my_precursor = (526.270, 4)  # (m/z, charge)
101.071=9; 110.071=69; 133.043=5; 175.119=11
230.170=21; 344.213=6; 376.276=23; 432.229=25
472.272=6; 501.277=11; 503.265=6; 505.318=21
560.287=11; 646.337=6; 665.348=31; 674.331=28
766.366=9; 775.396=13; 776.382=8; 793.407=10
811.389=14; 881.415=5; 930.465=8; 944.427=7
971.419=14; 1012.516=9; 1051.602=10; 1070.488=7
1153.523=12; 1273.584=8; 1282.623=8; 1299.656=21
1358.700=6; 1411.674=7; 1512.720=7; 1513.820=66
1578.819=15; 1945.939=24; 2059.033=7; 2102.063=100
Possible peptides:
#1 (+229.16)-NQTTEMRPERQ(+0.98)PQTR	0.85
Elemental formula: C82[13C]4H145N28[15N]O30S
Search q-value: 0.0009
Taxon: Homo sapiens
Order taken from the database: T3-E5, M6-R7, P8-Q11, P12-T14
Ions assigned:
101.071=9 (immonium Q); 110.071=69 (?); 133.043=5 (?); 175.119=11 (y1)
230.170=21 (tag ion); 344.213=6 (b1); 376.276=23 (?); 432.229=25 (?)
472.272=6 (b2); 501.277=11 (y4); 503.265=6 (?); 505.318=21 (?)
560.287=11 (?); 646.337=6 (?); 665.348=31 (?); 674.331=28 (?)
766.366=9 (?); 775.396=13 (?); 776.382=8 (?); 793.407=10 (?)
811.389=14 (?); 881.415=5 (?); 930.465=8 (?); 944.427=7 (?)
971.419=14 (?); 1012.516=9 (y8); 1051.602=10 (?); 1070.488=7 (?)
1153.523=12 (?); 1273.584=8 (?); 1282.623=8 (y10-NH3); 1299.656=21 (y10)
1358.700=6 (?); 1411.674=7 (y11-NH3); 1512.720=7 (y12-NH3); 1513.820=66 (?)
1578.819=15 (?); 1945.939=24 (?); 2059.033=7 (?); 2102.063=100 (p)

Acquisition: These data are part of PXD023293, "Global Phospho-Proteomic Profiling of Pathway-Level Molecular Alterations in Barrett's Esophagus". The sample was sourced from Homo sapiens. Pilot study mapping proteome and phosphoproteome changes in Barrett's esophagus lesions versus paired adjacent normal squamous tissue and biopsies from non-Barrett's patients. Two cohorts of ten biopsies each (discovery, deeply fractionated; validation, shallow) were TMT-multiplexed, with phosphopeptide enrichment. Recorded for this sample: material: esophageal biopsy; multiplexed: Barrett's esophagus, paired adjacent normal and non-Barrett's control biopsies. Protease used: trypsin. Instrument = Q Exactive HF-X. The peak lists were processed by MaxQuant, which moves fragments of known charge to their 1+ m/z.